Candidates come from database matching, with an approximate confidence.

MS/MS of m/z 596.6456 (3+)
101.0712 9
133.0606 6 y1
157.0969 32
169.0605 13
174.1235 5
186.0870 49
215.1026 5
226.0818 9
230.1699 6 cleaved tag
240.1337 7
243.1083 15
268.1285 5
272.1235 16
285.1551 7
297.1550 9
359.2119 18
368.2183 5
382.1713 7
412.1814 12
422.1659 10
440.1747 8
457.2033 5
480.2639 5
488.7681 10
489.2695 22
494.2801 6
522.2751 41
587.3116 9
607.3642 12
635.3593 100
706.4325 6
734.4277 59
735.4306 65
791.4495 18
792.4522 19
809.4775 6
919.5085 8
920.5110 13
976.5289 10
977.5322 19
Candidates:
* [TMT6plex]-LTNLGAGEVPNC[Carbamidomethyl]VTN - 50%

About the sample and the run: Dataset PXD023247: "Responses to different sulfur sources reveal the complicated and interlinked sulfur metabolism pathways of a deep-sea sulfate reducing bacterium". Sample origin: Oceanidesulfovibrio marinus. Sample details: run type: fraction series; strain: CS1; material: cells. Digestion protease: trypsin. These are HCD spectra acquired on Q Exactive Plus.